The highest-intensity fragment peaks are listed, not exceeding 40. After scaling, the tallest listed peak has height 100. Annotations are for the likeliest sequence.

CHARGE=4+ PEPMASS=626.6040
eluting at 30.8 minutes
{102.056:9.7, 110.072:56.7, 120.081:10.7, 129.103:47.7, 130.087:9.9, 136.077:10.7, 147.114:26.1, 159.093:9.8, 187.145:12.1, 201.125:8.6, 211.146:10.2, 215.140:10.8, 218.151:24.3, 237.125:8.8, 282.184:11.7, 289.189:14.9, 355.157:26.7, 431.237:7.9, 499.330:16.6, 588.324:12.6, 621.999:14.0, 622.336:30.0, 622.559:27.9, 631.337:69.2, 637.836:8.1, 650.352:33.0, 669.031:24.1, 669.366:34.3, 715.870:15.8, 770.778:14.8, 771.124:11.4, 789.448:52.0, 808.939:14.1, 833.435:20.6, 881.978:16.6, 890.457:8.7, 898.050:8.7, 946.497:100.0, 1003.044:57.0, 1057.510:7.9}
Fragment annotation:
147.114	y1 +K
218.151	y2 +A
289.189	y3 +A
499.330	y5 +PL
898.050	y17++
789.448	y23+++
355.157	b7++
431.237	b12+++
881.978	b17++
588.324	b17+++
946.497	b18++ +E
631.337	b18+++
1003.044	b19++ +I
669.031	b19+++
129.103	y1-H2O
130.087	y1-NH3
201.125	y2-NH3
637.836	b12-NH3++
187.145	internal LT-CO
211.146	internal IP
215.140	internal LT
282.184	internal PLA
102.056	imm. E
110.072	imm. H
120.081	imm. F
669.366	b19+++ isotope
Putative peptide: HGGDRADLTIVRVPGAFEIPLAAK
Confidence: 90%
Modified residues: none
Elemental formula: C112H183N33O32
Mass error: +6.5 ppm
Explained intensity: 75%
Cleavages seen: 9 of 23
Protein: 6,7-dimethyl-8-ribityllumazine synthase (ribH, A0A4P6I4W3)
Neutral mass: 2502.387 Da
Stretches of unproven order: G2-D7, L8-R12, V13-F17, P20-L21

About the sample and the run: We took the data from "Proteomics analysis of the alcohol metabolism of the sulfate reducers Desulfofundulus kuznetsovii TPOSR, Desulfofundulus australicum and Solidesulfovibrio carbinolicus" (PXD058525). Sample details: material: cells; genotype: wild type; treatment: electron donor: ethanol; dose: 20 mM; medium: sulfate basal medium with cobalt and vitamin B12; time: mid-exponential phase. The digestion used trypsin. These are HCD spectra acquired on Orbitrap Exploris 480.